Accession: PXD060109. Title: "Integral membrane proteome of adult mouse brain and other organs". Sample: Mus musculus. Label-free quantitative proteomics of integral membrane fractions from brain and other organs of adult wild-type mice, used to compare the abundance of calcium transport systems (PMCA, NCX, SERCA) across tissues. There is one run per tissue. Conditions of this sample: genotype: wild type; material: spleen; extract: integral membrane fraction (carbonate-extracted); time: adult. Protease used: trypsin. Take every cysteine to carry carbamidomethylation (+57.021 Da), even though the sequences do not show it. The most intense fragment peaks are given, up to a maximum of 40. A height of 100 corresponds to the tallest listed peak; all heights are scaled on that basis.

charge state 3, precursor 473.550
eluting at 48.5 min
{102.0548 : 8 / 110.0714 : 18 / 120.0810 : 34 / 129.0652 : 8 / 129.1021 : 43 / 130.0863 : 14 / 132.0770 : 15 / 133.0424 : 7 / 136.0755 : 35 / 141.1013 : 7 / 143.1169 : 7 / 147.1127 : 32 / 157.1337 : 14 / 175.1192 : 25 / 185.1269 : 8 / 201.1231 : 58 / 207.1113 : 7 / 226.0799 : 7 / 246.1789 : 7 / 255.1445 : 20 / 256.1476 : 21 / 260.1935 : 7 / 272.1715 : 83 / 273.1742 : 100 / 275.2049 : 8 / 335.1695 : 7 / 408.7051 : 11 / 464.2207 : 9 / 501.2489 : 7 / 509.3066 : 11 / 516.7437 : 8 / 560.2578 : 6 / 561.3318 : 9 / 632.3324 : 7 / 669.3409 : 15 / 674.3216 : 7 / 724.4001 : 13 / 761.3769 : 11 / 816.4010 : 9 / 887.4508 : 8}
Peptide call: NQGSSEFCSFKK
Assignment confidence: 0.99
Could also be: none in contention
PTMs: only the fixed ones
Formula: C60H91N17O21S
Explained intensity: 31%
Protein: Dedicator of cytokinesis protein 8 (Dock8, Q8C147)
Protein's organism: Mus musculus
Precursor neutral mass: 1417.628 Da
Residues whose order the peaks leave open: N1-G3, S5-E6, S9-F10
Peaks accounted for:
{102.0548 : 8 (E immonium) / 110.0714 : 18 (?) / 120.0810 : 34 (F immonium) / 129.0652 : 8 (?) / 129.1021 : 43 (y1-H2O) / 130.0863 : 14 (y1-NH3) / 132.0770 : 15 (?) / 133.0424 : 7 (C(cam) immonium) / 136.0755 : 35 (?) / 141.1013 : 7 (?) / 143.1169 : 7 (?) / 147.1127 : 32 (y1) / 157.1337 : 14 (?) / 175.1192 : 25 (?) / 185.1269 : 8 (?) / 201.1231 : 58 (?) / 207.1113 : 7 (?) / 226.0799 : 7 (b2-NH3) / 246.1789 : 7 (?) / 255.1445 : 20 (?) / 256.1476 : 21 (?) / 260.1935 : 7 (?) / 272.1715 : 83 (?) / 273.1742 : 100 (?) / 275.2049 : 8 (y2) / 335.1695 : 7 (y5++) / 408.7051 : 11 (y6++) / 464.2207 : 9 (y7-H2O++) / 501.2489 : 7 (?) / 509.3066 : 11 (y4) / 516.7437 : 8 (y8++) / 560.2578 : 6 (y9++) / 561.3318 : 9 (?) / 632.3324 : 7 (?) / 669.3409 : 15 (y5) / 674.3216 : 7 (?) / 724.4001 : 13 (?) / 761.3769 : 11 (?) / 816.4010 : 9 (y6) / 887.4508 : 8 (?)}